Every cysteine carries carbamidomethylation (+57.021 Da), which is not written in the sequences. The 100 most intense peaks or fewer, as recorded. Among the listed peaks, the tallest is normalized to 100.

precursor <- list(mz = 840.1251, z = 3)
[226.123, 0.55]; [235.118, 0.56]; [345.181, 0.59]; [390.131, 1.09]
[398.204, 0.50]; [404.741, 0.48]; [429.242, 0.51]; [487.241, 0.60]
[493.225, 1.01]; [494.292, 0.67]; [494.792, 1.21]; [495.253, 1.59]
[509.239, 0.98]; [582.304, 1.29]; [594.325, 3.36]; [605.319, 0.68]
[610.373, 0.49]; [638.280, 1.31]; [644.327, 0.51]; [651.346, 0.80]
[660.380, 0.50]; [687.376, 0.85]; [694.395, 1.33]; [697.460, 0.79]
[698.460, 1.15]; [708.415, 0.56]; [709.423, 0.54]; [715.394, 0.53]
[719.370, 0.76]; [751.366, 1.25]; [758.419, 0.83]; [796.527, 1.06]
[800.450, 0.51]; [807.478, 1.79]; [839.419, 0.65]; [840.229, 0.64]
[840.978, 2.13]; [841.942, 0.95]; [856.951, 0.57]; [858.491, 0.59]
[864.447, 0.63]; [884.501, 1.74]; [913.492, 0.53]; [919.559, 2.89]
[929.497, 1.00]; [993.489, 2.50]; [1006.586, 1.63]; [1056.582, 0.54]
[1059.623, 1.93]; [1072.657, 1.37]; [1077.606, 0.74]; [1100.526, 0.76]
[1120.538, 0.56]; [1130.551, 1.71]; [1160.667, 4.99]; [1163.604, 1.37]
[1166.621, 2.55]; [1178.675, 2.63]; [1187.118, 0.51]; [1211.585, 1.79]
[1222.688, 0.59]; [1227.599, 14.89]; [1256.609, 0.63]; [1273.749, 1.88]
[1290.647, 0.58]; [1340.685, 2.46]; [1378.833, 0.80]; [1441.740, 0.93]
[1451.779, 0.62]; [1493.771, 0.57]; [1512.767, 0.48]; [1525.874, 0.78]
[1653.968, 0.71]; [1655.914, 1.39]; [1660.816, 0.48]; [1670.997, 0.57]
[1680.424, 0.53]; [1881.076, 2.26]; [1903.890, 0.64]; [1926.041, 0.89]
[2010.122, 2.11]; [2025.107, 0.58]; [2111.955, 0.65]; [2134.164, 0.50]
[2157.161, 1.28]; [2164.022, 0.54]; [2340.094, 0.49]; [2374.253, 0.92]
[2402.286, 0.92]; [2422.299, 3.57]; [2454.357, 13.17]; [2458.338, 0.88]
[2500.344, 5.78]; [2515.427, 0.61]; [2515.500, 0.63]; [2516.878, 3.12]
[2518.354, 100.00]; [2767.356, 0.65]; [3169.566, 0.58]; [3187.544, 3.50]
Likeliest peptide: PPATQVVLISATLPHEILEM[+15.9949]TNK 0.99
Modified residues: oxidation on M20; Theoretical neutral mass: 2517.3513 Da; Matched intensity: 67%; Bonds covered: 16 of 22; Neutral mass: 2517.353 Da; Specificity: one end was not made by the enzyme; Stretches of unproven order: P1-Q5, T21-K23
What each peak is:
y4: 509.239
y5: 638.280
y6: 751.366
y7: 864.447
y8: 993.489
y9: 1130.551
y10: 1227.599
y11: 1340.685
y12: 1441.740
y13: 1512.767
y15^2: 856.951
y16^2: 913.492
b5: 495.253
b6: 594.325
b9: 919.559
b10: 1006.586
b12: 1178.675
b15: 1525.874
b17^2: 884.501
b18: 1881.076
b19: 2010.122
b20: 2157.161
y7-CH4SO: 800.450
y8-CH4SO: 929.497
y10-CH4SO: 1163.604
y19-H2O: 2134.164
b11-H2O: 1059.623
b12-H2O: 1160.667
b13-H2O: 1273.749
prec: 2518.354
PATQ internal: 398.204
PHEILE internal: 719.370

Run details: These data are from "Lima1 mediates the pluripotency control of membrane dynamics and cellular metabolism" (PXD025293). The sample derives from Mus musculus. Sample details: treatment: proximity-dependent biotinylation of Lima1 interactors; extract: anti-biotin antibody enrichment of biotinylated peptides. Protein digestion was performed with trypsin. MS/MS acquired on timsTOF Pro. Fragment peaks have been charge-reduced to 1+ wherever their charge could be determined.